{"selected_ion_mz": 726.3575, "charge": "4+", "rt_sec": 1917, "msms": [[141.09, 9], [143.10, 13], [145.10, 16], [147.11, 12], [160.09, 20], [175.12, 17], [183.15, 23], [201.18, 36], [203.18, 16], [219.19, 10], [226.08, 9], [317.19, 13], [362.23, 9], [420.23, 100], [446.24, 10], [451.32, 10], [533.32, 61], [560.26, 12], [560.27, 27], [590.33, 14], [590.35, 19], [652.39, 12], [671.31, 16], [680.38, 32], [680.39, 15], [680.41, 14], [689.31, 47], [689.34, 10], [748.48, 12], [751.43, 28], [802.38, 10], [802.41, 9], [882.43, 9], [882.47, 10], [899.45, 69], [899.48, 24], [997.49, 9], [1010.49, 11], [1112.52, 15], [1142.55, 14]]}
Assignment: [iTRAQ8plex]-DIFAMDDK[iTRAQ8plex]SENEPIENEAAR
Posterior probability: 0.99
Modified residues: an iTRAQ 8-plex tag on the N-terminus and an iTRAQ 8-plex tag on K8
Formula: C109[13C]14H196N32[15N]2O44S
Monoisotopic mass: 2901.4276 Da
Matched intensity: 60%
Precursor neutral mass: 2901.401 Da
Stretches of unproven order: K8-E10, N11-E12
Identified fragments: y1 (175.12); y3 (317.19); b1 (420.23); y4 (446.24); b2 (533.32); y5 (560.27); a3 (652.39); y6-H2O (671.31); b3 (680.39); y6 (689.31); b4 (751.43); y7 (802.41); y8-NH3 (882.43); b5 (882.47); y8 (899.45); b6 (997.49); y9-H2O (1010.49); b7 (1112.52); y10 (1142.55)

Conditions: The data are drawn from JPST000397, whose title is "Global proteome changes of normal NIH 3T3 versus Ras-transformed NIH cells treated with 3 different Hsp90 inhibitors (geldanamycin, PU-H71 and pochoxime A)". Source species: Mus musculus. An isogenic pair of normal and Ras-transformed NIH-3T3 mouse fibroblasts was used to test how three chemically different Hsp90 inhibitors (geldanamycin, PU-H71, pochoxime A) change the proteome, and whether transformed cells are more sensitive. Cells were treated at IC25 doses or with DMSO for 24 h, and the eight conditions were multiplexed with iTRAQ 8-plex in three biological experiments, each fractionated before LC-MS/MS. Cell pellets after 24 h inhibitor or DMSO treatment; tryptic digestion, iTRAQ 8-plex labelling, peptide fractionation, LC-MS/MS on TripleTOF 5600, quantification with ProteinPilot. Sample conditions: material: cultured fibroblast cells; time: 24 h treatment; medium: DMEM with 10% fetal bovine serum; mixed in run: normal NIH-3T3 and Ras-transformed NIH-3T3 cells treated with vehicle (DMSO), geldanamycin, PU-H71 or pochoxime A. Protein cleavage by trypsin. MS used: TripleTOF 5600.